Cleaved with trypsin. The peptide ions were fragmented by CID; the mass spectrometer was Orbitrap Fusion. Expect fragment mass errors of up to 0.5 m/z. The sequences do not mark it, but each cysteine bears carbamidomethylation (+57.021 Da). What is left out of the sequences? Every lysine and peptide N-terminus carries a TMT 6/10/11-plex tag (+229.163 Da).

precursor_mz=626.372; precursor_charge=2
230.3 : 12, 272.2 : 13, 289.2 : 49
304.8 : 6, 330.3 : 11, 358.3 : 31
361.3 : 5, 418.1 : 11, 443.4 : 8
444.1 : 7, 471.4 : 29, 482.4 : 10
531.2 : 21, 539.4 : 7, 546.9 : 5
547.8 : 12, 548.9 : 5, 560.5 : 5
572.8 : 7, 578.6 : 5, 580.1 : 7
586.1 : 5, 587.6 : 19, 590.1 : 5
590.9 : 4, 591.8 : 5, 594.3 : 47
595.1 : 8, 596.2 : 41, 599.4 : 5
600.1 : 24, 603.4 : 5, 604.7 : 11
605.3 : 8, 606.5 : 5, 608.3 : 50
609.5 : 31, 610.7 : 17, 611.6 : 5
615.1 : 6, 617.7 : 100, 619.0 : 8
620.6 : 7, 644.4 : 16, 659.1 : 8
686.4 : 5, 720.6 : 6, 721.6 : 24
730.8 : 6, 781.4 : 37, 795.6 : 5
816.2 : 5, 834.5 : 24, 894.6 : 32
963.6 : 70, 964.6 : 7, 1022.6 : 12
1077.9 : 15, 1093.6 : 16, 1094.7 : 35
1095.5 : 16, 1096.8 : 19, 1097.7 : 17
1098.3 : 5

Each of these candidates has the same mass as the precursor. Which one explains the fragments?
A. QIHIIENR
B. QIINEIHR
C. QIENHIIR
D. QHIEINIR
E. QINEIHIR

QIHIIENR, option A.

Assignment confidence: 99%
Marked peaks: 272.2 y2-NH3 | 289.2 y2 | 330.3 a1 | 358.3 b1 | 443.4 a2 | 471.4 b2 | 482.4 b6^2 | 531.2 y4 | 608.3 b3 | 617.7 precursor-H2O^2 | 644.4 y5 | 721.6 b4 | 781.4 y6 | 834.5 b5 | 894.6 y7 | 963.6 b6 | 964.6 b6 iso1